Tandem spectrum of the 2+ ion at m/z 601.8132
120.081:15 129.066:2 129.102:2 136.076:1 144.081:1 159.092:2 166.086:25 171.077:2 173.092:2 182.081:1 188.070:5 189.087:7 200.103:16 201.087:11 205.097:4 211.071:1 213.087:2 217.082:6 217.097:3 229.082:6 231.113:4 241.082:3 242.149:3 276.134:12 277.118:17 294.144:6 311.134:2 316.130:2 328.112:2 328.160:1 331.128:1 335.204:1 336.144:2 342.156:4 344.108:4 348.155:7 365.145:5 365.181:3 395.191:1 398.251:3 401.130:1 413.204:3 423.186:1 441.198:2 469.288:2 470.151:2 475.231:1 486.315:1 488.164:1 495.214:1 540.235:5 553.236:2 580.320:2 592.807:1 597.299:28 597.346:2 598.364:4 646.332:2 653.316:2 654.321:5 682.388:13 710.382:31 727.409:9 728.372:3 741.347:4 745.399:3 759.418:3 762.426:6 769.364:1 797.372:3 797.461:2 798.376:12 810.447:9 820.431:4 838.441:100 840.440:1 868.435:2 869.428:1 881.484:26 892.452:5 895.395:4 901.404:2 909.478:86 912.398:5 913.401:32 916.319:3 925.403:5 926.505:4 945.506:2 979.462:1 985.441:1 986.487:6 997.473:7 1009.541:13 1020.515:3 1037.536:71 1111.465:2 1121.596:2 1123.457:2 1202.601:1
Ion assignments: y1 +F = 166.086; y2 +Q = 294.144; y3 +A = 365.181; y6 +RIQ = 762.426; b2 +(pyro)-QE = 241.082; b3 +S = 328.112; b4 +L = 441.198; b5 +R = 597.299; b6 +I = 710.382; b7 +Q = 838.441; b8 +A = 909.478; b9 +Q = 1037.536; y2-H2O = 276.134; y2-NH3 = 277.118; y3-NH3 = 348.155; y4-H2O = 475.231; y6-NH3 = 745.399; y8-NH3 = 945.506; b4-H2O = 423.186; b7-H2O = 820.431; b8-NH3 = 892.452; b9-NH3 = 1020.515; a2 = 213.087; a4 = 413.204; a6 = 682.388; a7 = 810.447; a8 = 881.484; a9 = 1009.541; parent-H2O 2+ = 592.807; int(ES-CO) = 189.087; int(QA) = 200.103; int(ES) = 217.082; int(IQ) = 242.149; int(QAQ) = 328.160; int(RIQ) = 398.251; int(RIQA) = 469.288; Imm-F = 120.081
Best match: (pyro)-QESLRIQAQF
Estimated confidence: 0.99
Competing matches: none close
Molecular formula: C53H83N15O17
Intensity explained: 71%
Bond coverage: 8 of 9
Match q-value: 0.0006
Neutral mass: 1201.612 Da

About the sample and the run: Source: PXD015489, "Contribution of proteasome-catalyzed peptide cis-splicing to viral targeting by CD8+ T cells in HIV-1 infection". This one is from Homo sapiens. Digestion enzyme: none used. The peptides were measured on Orbitrap Fusion Lumos.